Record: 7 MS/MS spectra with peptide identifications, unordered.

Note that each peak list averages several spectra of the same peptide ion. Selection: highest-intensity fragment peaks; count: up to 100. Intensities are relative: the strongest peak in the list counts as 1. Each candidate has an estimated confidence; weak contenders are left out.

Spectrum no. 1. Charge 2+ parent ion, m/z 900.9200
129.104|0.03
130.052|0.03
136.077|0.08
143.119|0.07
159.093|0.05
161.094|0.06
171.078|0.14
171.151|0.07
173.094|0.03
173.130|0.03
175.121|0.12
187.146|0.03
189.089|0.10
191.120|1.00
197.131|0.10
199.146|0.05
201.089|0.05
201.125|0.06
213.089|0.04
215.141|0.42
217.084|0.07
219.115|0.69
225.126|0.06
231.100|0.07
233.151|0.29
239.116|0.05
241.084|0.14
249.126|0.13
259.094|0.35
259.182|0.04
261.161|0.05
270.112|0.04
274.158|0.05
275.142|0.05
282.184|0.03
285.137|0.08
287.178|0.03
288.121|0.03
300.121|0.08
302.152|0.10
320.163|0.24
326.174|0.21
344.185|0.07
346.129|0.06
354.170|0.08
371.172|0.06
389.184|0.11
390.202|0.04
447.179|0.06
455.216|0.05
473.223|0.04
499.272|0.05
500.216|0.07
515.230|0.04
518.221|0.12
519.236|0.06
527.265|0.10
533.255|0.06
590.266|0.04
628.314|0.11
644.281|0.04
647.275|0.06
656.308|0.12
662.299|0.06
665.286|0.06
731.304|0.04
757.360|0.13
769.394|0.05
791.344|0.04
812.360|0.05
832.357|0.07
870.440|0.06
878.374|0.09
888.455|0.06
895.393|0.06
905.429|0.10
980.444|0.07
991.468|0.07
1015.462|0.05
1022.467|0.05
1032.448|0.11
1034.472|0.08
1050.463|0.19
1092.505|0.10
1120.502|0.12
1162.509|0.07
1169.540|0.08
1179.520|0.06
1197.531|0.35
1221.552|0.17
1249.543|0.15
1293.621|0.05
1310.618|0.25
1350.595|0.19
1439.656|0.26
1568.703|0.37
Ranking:
1. AFTSEEFTHFLEELT (99%)
Source protein: Enolase (eno, P0A6P9)
Fragment assignments: a2+ (191.120); b2+ (219.115); y2-H2O+ (215.141); b13+ (1568.703); b10+ (1197.531); int EE (259.094); y2+ (233.151); b12+ (1439.656); b11+ (1310.618); b3+ (320.163); b9+ (1050.463); int TS-H2O (171.078); int EE-H2O (241.084); int FT (249.126); b4-H2O+ (389.184); b9-H2O+ (1032.448); b3-H2O+ (302.152); int HFLE (527.265); int TS (189.089); int HF (285.137); a10+ (1169.540); y3-H2O+ (344.185); int EE-CO (231.100); int SE (217.084); int SEE (346.129); b10-H2O+ (1179.520); int FTHF (533.255); b6-H2O+ (647.275); int TSEE (447.179); b8-H2O+ (895.393); int TS-CO (161.094); y7-H2O+ (870.440); b6+ (665.286); y7+ (888.455); int TH (239.116); a9+ (1022.467); int FL (261.161); b7+ (812.360); int THFL (499.272); y4-H2O+ (473.223); int EFTH (515.230); int FLE (390.202); b10-H2O++ (590.266)

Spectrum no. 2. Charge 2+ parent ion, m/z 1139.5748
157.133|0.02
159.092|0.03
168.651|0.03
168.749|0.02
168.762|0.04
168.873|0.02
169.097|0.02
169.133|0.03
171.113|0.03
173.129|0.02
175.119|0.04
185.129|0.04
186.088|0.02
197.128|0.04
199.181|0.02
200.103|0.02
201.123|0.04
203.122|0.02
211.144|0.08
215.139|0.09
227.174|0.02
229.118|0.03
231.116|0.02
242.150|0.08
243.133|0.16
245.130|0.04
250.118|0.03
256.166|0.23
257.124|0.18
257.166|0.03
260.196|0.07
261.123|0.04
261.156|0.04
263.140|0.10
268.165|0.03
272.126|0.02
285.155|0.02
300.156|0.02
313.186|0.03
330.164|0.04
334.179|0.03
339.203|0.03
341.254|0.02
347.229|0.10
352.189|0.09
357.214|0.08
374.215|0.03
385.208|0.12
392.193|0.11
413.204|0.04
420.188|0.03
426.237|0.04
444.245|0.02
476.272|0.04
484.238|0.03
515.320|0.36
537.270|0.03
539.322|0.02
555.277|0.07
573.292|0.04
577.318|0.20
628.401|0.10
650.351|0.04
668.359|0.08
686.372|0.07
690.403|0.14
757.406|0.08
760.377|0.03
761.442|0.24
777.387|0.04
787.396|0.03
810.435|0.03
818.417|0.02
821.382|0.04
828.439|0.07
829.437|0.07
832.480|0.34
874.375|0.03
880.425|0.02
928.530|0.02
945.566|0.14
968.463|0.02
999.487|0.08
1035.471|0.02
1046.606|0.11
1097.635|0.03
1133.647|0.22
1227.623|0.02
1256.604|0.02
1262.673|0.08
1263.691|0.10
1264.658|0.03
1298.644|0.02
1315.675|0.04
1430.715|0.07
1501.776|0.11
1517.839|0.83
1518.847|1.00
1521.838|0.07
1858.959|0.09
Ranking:
1. AANYPFIADDMDNLVLPASLK (90%)
Source protein: Phosphoenolpyruvate synthase regulatory protein (ppsR, P0A8A4)
Fragment assignments: y5+ (515.320); b3+ (257.124); a4+ (392.193); y3+ (347.229); y6+ (628.401); y17+ (1858.959); y2+ (260.196); y13+ (1430.715); b7+ (777.387); y12+ (1315.675); b4+ (420.188)

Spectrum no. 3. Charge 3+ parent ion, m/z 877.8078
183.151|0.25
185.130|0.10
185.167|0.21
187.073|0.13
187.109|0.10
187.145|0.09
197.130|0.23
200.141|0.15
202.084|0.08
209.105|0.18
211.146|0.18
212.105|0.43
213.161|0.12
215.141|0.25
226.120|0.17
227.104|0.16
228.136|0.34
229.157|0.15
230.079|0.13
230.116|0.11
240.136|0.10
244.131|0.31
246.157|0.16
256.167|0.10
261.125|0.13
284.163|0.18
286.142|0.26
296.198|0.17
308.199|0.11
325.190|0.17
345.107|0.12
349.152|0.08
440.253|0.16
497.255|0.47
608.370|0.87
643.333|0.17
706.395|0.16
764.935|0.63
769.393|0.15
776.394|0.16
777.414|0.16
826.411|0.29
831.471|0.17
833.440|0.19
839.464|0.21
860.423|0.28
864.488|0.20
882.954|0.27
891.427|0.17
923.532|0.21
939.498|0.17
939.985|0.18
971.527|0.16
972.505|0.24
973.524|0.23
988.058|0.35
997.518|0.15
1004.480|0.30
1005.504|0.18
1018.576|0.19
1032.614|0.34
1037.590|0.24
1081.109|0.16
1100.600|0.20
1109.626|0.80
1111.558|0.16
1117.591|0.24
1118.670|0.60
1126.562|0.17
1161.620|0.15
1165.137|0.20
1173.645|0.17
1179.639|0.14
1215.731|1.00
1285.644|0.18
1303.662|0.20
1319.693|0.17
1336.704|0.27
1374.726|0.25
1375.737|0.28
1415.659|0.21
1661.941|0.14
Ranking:
1. ADVQGSVEAISDSLLKLSTDEVKVK (90%)
Source protein: Translation initiation factor IF-2 (infB, P0A705)
Fragment assignments: y21++ (1109.626); y18++ (988.058); b3+ (286.142); y19++ (1037.590); y17++ (923.532); y21-H2O++ (1100.600); y22-NH3++ (1165.137); y9+ (1018.576); y22++ (1173.645); y15++ (831.471); y20++ (1081.109); y2-NH3+ (229.157); y15+ (1661.941); b2+ (187.073)

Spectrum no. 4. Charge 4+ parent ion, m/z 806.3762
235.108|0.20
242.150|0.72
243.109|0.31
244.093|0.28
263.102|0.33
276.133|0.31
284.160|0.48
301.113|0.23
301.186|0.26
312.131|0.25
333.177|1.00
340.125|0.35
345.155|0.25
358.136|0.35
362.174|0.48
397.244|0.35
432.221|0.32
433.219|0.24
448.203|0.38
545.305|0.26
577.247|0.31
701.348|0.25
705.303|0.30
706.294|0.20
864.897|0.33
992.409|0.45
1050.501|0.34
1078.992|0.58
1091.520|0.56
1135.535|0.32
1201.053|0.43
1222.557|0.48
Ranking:
1. AFGGGADFVMLGGMLAGHEESGGRIVEEN[Deamidated]GEK (90%)
Source protein: GMP reductase (guaC, P60560)
Fragment assignments: y3+ (333.177); int LAG (242.150); y21++ (1078.992); int DFV (362.174); y23++ (1201.053); y4+ (448.203); y20++ (1050.501); y22++ (1135.535); b3+ (276.133); y5+ (577.247); int GGGA (243.109); b8-H2O+ (705.303); int GAD (244.093); int GGAD (301.113); y6+ (706.294)

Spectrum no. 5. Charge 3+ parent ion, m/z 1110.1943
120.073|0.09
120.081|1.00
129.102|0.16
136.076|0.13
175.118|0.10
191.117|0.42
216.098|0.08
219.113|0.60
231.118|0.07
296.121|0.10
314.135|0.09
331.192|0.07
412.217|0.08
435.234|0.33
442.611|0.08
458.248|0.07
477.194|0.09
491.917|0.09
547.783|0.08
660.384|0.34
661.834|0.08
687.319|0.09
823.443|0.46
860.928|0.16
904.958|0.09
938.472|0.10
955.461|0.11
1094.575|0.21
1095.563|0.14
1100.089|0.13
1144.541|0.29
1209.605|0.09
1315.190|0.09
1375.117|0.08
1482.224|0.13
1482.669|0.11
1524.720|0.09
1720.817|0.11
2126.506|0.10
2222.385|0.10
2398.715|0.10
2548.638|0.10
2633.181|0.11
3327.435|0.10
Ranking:
1. AFFPSEYSLSQYTSPVSDLDGVDYPKPYR (90%)
Source protein: Protein/nucleic acid deglycase 1 (hchA, P31658)
Fragment assignments: immonium F (120.081); b2+ (219.113); y6+ (823.443); a2+ (191.117); y5+ (660.384); y3+ (435.234); y9+ (1094.575); y15++ (860.928); y9+ M+1 (1095.563); y26++ (1482.224); immonium Y (136.076); y15+ (1720.817); y23-NH3+ (2633.181); int PSE-H2O (296.121); y1+ (175.118); y7+ (938.472); int PSE (314.135); y10+ (1209.605); y13+ (1524.720); int PSEY (477.194); y6++ (412.217); y9++ (547.783); int SQ (216.098); y11++ (661.834)

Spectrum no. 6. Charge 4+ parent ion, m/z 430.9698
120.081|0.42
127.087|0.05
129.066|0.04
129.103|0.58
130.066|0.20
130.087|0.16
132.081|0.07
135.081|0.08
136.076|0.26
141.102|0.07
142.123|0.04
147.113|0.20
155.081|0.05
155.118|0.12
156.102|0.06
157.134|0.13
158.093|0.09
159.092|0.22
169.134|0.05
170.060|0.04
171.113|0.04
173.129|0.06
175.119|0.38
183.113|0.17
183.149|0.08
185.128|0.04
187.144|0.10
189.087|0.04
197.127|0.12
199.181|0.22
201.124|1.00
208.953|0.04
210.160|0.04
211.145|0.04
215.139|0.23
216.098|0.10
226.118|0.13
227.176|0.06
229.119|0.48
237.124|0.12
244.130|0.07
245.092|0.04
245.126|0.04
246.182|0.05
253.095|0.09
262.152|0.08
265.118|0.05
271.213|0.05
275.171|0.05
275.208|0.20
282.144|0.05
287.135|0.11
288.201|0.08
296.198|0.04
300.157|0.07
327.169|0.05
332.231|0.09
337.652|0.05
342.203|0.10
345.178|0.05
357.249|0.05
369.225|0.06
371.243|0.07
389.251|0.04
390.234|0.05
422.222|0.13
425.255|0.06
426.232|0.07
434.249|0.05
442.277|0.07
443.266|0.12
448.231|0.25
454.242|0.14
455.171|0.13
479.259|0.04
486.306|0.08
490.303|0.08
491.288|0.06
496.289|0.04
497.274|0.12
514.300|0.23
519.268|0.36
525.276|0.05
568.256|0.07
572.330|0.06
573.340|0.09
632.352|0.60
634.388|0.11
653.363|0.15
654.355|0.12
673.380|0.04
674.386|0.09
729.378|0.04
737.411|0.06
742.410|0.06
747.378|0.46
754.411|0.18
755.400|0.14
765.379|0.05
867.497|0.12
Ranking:
1. AMHDIITSDTFDKVK (90%)
Fragment assignments: y1-H2O+ (129.103); immonium F (120.081); y1+ (147.113); y1-NH3+ (130.087); b4+ (455.171); b5+ (568.256); y3-NH3+ (357.249); y2+ (246.182)

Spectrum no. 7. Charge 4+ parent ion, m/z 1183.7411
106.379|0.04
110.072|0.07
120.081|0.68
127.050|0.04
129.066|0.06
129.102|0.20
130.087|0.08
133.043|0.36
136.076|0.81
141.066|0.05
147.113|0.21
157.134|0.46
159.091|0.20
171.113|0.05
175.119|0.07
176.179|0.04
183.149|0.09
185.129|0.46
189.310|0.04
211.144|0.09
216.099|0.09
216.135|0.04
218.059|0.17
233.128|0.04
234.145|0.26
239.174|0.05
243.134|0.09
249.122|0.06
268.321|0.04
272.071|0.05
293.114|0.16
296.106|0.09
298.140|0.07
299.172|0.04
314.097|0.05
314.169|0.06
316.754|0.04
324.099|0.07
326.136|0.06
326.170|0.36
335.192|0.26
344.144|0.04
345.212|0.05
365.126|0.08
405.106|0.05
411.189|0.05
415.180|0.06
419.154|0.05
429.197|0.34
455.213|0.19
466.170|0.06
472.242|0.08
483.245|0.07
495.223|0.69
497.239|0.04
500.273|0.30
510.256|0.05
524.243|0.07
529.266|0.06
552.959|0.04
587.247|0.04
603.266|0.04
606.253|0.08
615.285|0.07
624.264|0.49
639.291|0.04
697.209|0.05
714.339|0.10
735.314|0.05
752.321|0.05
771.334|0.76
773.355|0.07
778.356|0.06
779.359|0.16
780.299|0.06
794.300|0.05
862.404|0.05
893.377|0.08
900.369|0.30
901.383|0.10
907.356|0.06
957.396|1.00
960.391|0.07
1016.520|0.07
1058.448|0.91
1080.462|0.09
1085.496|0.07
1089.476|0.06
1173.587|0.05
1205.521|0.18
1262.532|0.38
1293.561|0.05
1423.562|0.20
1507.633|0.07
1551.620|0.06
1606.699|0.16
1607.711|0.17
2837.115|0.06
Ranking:
1. ALEDVWDYSYQHVPYYGTN[Deamidated]TPIDEC[Carbamidomethyl]YEC[Carbamidomethyl]GFTGEFEC[Carbamidomethyl]TSK (90%)
Source protein: Anaerobic ribonucleoside-triphosphate reductase (nrdD, P28903)
Fragment assignments: y8+ (957.396); y9+ (1058.448); immonium Y (136.076); y6+ (771.334); y4+ (495.223); immonium F (120.081); y5+ (624.264); b2+ (185.129); a2+ (157.134); y11+ (1262.532); immonium C(cam) (133.043); int PID (326.170); b4+ (429.197); y7+ (900.369); y2+ (234.145); y3+ (335.192); y1+ (147.113); y3-H2O++ (159.091); y1-H2O+ (129.102); int PIDE (455.213); y10+ (1205.521); b13+ M+1 (1607.711); int C[Carbamidomethyl]G (218.059); int YE (293.114); b13+ (1606.699); b6+ (714.339); y7+ M+1 (901.383); int PI (211.144); int PI-CO (183.149); int LE (243.134); int C[Carbamidomethyl]Y-CO (296.106); int C[Carbamidomethyl]GF (365.126); y1-NH3+ (130.087); y5-H2O+ (606.253); immonium H (110.072); int C[Carbamidomethyl]Y (324.099); b12+ (1507.633); b18-H2O++ (1085.496); b3+ (314.169); y13+ (1551.620); int FT (249.122); int EDV-H2O (326.136); int TN[Deamidated]TP (415.180); int C[Carbamidomethyl]GFT (466.170); b5-H2O+ (510.256); b4-H2O+ (411.189); int DEC[Carbamidomethyl] (405.106); int EDV (344.144); y10++ (603.266); y2-H2O+ (216.135)

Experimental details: organism=Escherichia coli. Acquired with HCD fragmentation.